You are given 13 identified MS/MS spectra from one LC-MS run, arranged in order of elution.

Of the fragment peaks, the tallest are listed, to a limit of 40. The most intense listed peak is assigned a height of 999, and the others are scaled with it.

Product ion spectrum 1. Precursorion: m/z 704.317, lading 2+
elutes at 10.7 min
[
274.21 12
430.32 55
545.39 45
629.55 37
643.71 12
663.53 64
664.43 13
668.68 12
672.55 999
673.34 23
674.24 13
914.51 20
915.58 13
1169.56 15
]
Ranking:
1. (ac)-M(ox)EASGSAGNDRVR: highly likely, 90%
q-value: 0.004
Ions assigned: {"274.21": "y2", "430.32": "y3", "545.39": "y4"}

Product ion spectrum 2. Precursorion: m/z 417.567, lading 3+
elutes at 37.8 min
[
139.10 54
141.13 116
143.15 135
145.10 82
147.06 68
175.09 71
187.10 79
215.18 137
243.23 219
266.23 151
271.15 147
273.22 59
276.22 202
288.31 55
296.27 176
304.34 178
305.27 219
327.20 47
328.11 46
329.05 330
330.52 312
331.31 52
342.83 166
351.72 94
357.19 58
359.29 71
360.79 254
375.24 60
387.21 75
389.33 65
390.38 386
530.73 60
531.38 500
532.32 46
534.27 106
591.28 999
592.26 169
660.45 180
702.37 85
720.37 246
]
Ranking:
1. (itraq8)-LLEGEETR: almost certain, 99%
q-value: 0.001
Ions assigned: {"175.09": "y1", "266.23": "b2++", "276.22": "y2", "296.27": "y5++", "351.72": "y6-H2O++", "359.29": "b4++", "360.79": "y6++", "387.21": "y3-H2O", "390.38": "a1", "531.38": "b2", "532.32": "b2 13C", "534.27": "y4", "591.28": "y5", "592.26": "y5 13C", "660.45": "b3", "702.37": "y6-H2O", "720.37": "y6"}

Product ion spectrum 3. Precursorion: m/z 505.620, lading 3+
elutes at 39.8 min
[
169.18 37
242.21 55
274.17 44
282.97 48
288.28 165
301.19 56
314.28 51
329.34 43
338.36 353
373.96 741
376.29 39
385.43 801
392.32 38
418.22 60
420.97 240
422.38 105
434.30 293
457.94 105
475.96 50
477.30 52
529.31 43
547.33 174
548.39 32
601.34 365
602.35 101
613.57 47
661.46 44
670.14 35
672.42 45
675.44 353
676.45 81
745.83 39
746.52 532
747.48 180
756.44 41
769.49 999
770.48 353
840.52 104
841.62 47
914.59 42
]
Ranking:
1. (itraq8)-EIQAPAPTDIR: almost certain, 99%
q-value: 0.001
Ions assigned: {"288.28": "y2", "301.19": "y5++", "338.36": "b3++", "373.96": "b4++", "376.29": "y7-H2O++", "385.43": "y7++", "420.97": "y8++", "422.38": "b5++", "434.30": "b1", "457.94": "b6++", "475.96": "y9-H2O++", "529.31": "b2-H2O", "547.33": "b2", "548.39": "b2 13C", "601.34": "y5", "602.35": "y5 13C", "672.42": "y6", "675.44": "b3", "676.45": "b3 13C", "746.52": "b4", "747.48": "b4 13C", "769.49": "y7", "770.48": "y7 13C", "840.52": "y8", "841.62": "y8 13C", "914.59": "b6"}

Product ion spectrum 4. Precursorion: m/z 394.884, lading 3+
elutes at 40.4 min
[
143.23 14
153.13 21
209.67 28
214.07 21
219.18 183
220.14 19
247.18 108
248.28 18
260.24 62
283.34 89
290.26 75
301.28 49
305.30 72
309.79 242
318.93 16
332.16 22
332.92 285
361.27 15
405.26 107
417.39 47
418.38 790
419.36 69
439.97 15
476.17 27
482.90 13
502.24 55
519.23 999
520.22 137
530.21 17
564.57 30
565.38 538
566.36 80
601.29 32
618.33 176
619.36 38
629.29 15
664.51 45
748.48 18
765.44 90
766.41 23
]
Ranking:
1. (itraq8)-IFVNDDR: almost certain, 99%
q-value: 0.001
Ions assigned: {"260.24": "y4++", "283.34": "b2++", "290.26": "y2", "309.79": "y5++", "332.92": "b3++", "405.26": "y3", "418.38": "b1", "419.36": "b1 13C", "502.24": "y4-NH3", "519.23": "y4", "520.22": "y4 13C", "565.38": "b2", "566.36": "b2 13C", "601.29": "y5-NH3", "618.33": "y5", "619.36": "y5 13C", "664.51": "b3", "765.44": "y6", "766.41": "y6 13C"}

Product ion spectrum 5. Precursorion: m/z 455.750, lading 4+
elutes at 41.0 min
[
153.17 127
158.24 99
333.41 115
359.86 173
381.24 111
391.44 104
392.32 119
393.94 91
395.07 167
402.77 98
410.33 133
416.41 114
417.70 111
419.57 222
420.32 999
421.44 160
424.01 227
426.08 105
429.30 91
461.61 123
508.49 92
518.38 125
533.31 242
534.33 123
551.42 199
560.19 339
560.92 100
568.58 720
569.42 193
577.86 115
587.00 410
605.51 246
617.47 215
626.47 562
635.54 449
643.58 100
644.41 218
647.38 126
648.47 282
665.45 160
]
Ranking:
1. (itraq8)-DIDSLRDPSTQLR: highly likely, 90%
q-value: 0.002
Ions assigned: {"392.32": "a1", "416.41": "y3", "420.32": "b1", "421.44": "b1 13C", "533.31": "b2", "560.19": "b7++", "587.00": "y10++", "635.54": "y11-H2O++", "644.41": "y11++", "648.47": "b3"}

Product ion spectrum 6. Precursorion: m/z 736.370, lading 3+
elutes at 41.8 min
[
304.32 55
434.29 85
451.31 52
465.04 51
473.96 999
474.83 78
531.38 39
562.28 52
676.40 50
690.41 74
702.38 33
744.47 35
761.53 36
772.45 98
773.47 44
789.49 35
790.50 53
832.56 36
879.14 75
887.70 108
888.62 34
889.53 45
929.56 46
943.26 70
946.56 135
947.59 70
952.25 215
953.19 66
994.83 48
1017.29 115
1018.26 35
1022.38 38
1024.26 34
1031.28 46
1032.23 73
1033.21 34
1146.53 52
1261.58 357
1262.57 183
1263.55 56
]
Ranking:
1. (itraq8)-EQQAQQEDPIERFER: almost certain, 99%
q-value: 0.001
Ions assigned: {"434.29": "b1", "451.31": "y3", "473.96": "y7++", "531.38": "y8++", "562.28": "b2", "690.41": "b3", "744.47": "b4-NH3", "761.53": "b4", "832.56": "y6-NH3", "887.70": "y14++", "889.53": "b5", "929.56": "y7-NH3", "946.56": "y7", "947.59": "y7 13C", "952.25": "b13++", "1017.29": "b14++", "1146.53": "b7", "1261.58": "b8", "1262.57": "b8 13C"}

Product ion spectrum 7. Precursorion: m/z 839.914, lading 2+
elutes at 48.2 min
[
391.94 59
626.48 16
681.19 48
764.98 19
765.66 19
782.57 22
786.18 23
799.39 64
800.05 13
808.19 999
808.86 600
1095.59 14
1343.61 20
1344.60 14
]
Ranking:
1. (ac)-M(ox)ETFTNDRLQLPR: highly likely, 90%
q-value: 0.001
Ions assigned: {"391.94": "y6++", "626.48": "y5", "681.19": "y11++", "782.57": "y6", "1343.61": "y11-NH3", "1344.60": "y11-NH3 13C"}

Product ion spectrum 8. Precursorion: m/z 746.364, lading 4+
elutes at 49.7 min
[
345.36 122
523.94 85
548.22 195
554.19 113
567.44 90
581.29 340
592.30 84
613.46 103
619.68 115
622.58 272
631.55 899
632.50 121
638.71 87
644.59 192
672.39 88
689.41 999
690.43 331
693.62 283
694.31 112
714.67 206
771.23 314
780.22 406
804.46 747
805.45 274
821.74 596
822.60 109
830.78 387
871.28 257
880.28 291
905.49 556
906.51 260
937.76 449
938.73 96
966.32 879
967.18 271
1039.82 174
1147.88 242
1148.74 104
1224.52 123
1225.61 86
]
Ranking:
1. (itraq8)-VGETFHASQPSLTVDGFTDPSNSER: almost certain, 99%
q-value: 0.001
Ions assigned: {"345.36": "y6++", "523.94": "b7++", "567.44": "b8++", "592.30": "y5", "631.55": "b9++", "672.39": "y6-NH3", "689.41": "y6", "690.43": "y6 13C", "771.23": "b12-H2O++", "780.22": "b12++", "804.46": "y7", "805.45": "y7 13C", "821.74": "b13-H2O++", "830.78": "b13++", "871.28": "b14-H2O++", "880.28": "b14++", "905.49": "y8", "906.51": "y8 13C", "937.76": "b15++", "966.32": "b16++", "1039.82": "b17++", "1147.88": "b19++", "1224.52": "y11", "1225.61": "y11 13C"}

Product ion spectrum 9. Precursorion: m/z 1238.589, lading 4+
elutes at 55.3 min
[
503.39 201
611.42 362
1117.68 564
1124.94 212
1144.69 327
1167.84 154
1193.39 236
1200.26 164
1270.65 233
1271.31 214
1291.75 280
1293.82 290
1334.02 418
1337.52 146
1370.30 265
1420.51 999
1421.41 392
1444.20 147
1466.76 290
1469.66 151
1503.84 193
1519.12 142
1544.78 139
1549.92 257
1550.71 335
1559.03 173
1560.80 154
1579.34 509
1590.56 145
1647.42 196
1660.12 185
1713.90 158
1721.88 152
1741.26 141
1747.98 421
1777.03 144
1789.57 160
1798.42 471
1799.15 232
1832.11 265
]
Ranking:
1. (itraq8)-ENGLNAGLAFPTGC(cam)SLNNC(cam)AAHYTPNAGDTTVLQYDDIC(cam)K(itraq8): highly likely, 90%
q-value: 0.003
Ions assigned: {"611.42": "y2", "1117.68": "y6", "1144.69": "b9", "1291.75": "b10", "1293.82": "y20++", "1559.03": "y10", "1560.80": "b27++", "1579.34": "y25++", "1660.12": "y11", "1747.98": "b31++", "1777.03": "b15-NH3", "1832.11": "y13"}

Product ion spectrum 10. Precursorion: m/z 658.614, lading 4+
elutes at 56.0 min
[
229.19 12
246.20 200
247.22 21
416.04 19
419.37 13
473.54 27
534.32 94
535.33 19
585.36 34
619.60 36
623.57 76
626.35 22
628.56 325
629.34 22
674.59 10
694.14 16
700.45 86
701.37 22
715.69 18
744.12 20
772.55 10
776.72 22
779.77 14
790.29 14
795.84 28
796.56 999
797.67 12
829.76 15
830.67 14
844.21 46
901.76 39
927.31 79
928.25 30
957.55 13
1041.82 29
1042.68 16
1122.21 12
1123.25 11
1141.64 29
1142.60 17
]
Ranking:
1. (itraq8)-NDLLTRLDALGAEDRLTVDAR: almost certain, 99%
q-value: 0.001
Ions assigned: {"246.20": "y2", "473.54": "y8++", "534.32": "b2", "535.33": "b2 13C", "623.57": "b8++", "700.45": "y19+++", "796.56": "b19+++", "844.21": "b13++", "901.76": "b14++"}

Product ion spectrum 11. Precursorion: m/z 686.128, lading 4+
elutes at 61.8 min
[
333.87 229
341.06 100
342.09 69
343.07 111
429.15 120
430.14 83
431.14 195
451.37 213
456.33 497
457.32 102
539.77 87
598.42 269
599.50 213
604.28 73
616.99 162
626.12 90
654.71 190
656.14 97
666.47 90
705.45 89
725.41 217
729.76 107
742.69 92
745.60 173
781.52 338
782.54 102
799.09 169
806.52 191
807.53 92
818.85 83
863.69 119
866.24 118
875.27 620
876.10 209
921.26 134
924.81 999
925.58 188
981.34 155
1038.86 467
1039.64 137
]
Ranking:
1. (itraq8)-FQEYIDAHPETIVLDPLPAIR: highly likely, 90%
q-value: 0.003
Ions assigned: {"333.87": "y6++", "456.33": "y4", "457.32": "y4 13C", "604.28": "y11++", "666.47": "y6", "781.52": "y7", "782.54": "y7 13C", "818.85": "b11++", "875.27": "b12++", "924.81": "b13++", "981.34": "b14++", "1038.86": "b15++"}

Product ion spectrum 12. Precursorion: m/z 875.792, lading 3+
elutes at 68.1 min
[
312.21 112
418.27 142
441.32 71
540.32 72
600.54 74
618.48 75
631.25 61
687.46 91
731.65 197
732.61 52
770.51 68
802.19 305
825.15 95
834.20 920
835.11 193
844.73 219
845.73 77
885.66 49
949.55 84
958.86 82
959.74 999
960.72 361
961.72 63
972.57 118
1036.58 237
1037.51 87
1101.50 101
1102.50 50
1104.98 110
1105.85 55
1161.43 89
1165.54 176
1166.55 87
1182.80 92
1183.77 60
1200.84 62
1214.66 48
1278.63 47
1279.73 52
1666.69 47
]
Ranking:
1. (itraq8)-ISLLLDPGSFLESDM(ox)FVEHR: almost certain, 99%
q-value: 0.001
Ions assigned: {"312.21": "y2", "418.27": "b1", "441.32": "y3", "540.32": "y4", "600.54": "b3-H2O", "618.48": "b3", "687.46": "y5", "731.65": "b4", "732.61": "b4 13C", "825.15": "y14-H2O++", "834.20": "y14++", "844.73": "b5", "845.73": "b5 13C", "949.55": "y7", "959.74": "b6", "960.72": "b6 13C", "1036.58": "y8", "1037.51": "y8 13C", "1104.98": "y19++", "1165.54": "y9", "1166.55": "y9 13C", "1182.80": "b9-H2O", "1183.77": "b9-H2O 13C", "1200.84": "b9", "1278.63": "y10", "1666.69": "y14"}

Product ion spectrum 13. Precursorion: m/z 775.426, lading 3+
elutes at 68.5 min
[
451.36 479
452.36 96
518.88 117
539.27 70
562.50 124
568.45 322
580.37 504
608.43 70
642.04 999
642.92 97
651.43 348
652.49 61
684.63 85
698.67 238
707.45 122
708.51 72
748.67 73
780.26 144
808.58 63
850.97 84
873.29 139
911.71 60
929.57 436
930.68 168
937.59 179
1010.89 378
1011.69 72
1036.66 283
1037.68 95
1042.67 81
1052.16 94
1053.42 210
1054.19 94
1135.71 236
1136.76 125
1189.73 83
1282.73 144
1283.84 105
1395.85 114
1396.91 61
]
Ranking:
1. (itraq8)-FGVVTEVVM(ox)IYDAEK(itraq8): almost certain, 99%
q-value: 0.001
Ions assigned: {"451.36": "y1", "518.88": "b7++", "568.45": "b8++", "580.37": "y2", "608.43": "b3", "642.04": "b9++", "651.43": "y3", "652.49": "y3 13C", "698.67": "b10++", "707.45": "b4", "708.51": "b4 13C", "780.26": "b11++", "808.58": "b5", "873.29": "b13++", "929.57": "y5", "930.68": "y5 13C", "937.59": "b6 or b14++", "1036.66": "b7", "1037.68": "b7 13C", "1042.67": "y6", "1135.71": "b8", "1136.76": "b8 13C", "1189.73": "y7", "1282.73": "b9", "1283.84": "b9 13C", "1395.85": "b10", "1396.91": "b10 13C"}

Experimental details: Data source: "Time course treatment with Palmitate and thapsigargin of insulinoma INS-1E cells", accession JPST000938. The sample derives from Rattus rattus. Sample details: material: INS-1E insulinoma cells; strain: INS-1E. The protein sample was treated with trypsin for digestion. How were the spectra acquired? On LTQ Orbitrap Velos, using CID. MS2 resolution: low (0.5 m/z tolerance).